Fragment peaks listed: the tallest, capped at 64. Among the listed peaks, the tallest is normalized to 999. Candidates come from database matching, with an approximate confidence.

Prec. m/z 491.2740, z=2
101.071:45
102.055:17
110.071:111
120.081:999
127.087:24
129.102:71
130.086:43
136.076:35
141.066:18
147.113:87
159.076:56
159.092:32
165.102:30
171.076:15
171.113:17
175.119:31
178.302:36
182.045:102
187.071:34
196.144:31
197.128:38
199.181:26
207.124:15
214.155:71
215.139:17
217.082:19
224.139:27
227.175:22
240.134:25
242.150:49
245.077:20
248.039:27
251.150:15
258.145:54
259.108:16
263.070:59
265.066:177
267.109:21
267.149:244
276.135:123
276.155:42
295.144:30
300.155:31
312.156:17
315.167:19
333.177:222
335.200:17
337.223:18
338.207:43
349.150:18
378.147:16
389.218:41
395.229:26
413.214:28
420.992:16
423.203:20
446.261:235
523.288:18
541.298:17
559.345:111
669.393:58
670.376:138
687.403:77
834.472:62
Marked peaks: [(147.113, "y1 +K"), (276.155, "y2 +E"), (333.177, "y3 +G"), (446.261, "y4 +L"), (559.345, "y5 +I"), (687.403, "y6 +Q"), (834.472, "y7 +F"), (295.144, "b2 +FF"), (423.203, "b3 +Q"), (129.102, "y1-H2O"), (130.086, "y1-NH3"), (258.145, "y2-H2O"), (315.167, "y3-H2O"), (669.393, "y6-H2O"), (670.376, "y6-NH3"), (335.200, "y6-H2O++"), (267.149, "a2"), (159.076, "internal GE-CO"), (171.113, "internal LG"), (187.071, "internal GE"), (199.181, "internal IL-CO"), (214.155, "internal QI-CO"), (227.175, "internal IL"), (242.150, "internal QI"), (276.135, "internal FQ"), (300.155, "internal LGE"), (389.218, "internal FQI"), (101.071, "imm Q"), (102.055, "imm E"), (120.081, "imm F")]
What it could be:
  FFQILGEK | 99%
Formula: C48H72N10O12; Mass error: +0.3 ppm; Bonds covered: 7 of 7; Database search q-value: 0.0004; Protein's organism: Scylla paramamosain; Neutral mass: 980.533 Da; Order not fixed by the main ion series: none

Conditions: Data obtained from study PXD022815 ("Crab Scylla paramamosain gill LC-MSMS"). The sample material stems from Scylla paramamosain. The proteins had been digested by trypsin. Instrument and fragmentation method: Orbitrap Fusion Lumos, HCD.